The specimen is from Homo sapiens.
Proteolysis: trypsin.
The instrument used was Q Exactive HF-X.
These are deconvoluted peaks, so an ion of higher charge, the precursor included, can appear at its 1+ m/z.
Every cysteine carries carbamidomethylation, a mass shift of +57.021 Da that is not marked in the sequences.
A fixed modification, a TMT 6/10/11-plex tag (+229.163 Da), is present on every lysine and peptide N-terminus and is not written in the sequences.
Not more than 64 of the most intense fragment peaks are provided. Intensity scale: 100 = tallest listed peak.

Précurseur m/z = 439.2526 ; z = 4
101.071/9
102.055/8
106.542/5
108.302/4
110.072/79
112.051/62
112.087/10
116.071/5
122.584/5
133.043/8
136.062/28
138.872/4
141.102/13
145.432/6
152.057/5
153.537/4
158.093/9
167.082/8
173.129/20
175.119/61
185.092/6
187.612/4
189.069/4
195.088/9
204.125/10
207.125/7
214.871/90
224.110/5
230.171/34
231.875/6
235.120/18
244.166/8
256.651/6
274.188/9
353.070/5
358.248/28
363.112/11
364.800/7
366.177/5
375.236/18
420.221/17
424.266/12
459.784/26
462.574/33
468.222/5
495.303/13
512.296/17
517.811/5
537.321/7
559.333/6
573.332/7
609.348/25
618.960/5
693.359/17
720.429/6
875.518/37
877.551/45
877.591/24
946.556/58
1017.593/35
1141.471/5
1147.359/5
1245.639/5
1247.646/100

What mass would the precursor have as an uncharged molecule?
The calculation (m/z − 1.00728) × 4 returns 1752.981 Da.

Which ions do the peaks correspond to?
* 175.119 = y1
* 274.188 = y2
* 375.236 = y3
* 512.296 = y4
* 256.651 = y4++
* 609.348 = y5
* 358.248 = b2++
* 875.518 = b3
* 946.556 = b4
* 1017.593 = b5
* 573.332 = b6++
* 158.093 = y1-NH3
* 101.071 = Imm-Q
* 110.072 = Imm-H
* 112.087 = Imm-R-NH3
* 133.043 = Imm-C(cam)
* 230.171 = tag ion

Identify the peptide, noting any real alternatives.
QKCAAQPHTVR (prob. 99%)

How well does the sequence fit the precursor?
The computed m/z is 439.2529; the error is therefore -0.6 ppm.

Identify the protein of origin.
S1 RNA-binding domain-containing protein 1 (SRBD1, Q8N5C6), residues 118 to 128.

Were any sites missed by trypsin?
Missed cleavage count: 1; located after K2.

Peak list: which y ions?
y1, y2, y3, y4 and y5.